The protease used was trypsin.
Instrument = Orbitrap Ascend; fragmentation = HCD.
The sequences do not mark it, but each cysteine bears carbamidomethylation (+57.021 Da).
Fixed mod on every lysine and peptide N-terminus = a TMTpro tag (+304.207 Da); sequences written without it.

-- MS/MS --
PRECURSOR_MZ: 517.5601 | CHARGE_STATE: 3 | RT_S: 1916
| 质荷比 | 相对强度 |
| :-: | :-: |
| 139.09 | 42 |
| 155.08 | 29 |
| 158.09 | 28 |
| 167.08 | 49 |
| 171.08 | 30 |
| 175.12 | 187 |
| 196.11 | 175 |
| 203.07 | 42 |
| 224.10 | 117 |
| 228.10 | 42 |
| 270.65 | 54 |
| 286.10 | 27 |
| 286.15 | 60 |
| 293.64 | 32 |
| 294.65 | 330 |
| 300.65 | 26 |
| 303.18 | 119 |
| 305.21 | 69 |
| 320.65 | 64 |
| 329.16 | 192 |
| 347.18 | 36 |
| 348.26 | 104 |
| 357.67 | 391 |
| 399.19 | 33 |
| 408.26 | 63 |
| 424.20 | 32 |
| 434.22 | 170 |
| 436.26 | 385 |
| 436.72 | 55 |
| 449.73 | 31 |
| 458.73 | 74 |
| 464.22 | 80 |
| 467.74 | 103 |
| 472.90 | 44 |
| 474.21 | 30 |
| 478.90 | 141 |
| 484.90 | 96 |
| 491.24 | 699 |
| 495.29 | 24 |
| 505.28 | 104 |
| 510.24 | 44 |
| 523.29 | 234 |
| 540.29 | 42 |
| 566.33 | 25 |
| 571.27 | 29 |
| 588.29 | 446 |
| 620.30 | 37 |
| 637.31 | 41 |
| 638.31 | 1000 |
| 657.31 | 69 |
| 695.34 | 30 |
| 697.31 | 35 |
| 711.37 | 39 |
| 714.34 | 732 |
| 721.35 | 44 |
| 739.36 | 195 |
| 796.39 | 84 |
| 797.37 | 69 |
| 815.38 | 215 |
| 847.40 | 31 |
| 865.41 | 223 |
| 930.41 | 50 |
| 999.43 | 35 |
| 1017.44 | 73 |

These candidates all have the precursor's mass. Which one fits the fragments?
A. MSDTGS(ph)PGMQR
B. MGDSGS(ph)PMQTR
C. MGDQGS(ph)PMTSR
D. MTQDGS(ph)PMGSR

The peptide is MSDTGS(ph)PGMQR (A). b and y ions matched: 11 for A, 3 for B, 2 for C and 2 for D.

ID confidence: 99%
Fragment matches:
b3: 638.31
y7-98: 714.34
y4: 491.24
y5: 588.29
y7-98^2+: 357.67
b1: 436.26
y5^2+: 294.65
b2: 523.29
b6-98: 865.41
y8-98: 815.38
b4: 739.36
y6-98^2+: 329.16
y1: 175.12
y3: 434.22
y2: 303.18
b2-18: 505.28
parent-98^3+: 484.90
b5: 796.39
y10-98: 1017.44
whole tag: 305.21
y6-98: 657.31
a1: 408.26
y2-17: 286.15
y9-98: 930.41
b4-18: 721.35
SD internal: 203.07
a4: 711.37
b3-18: 620.30
y4-17: 474.21
PG internal: 155.08
y5-17: 571.27
y1-17: 158.09
a2: 495.29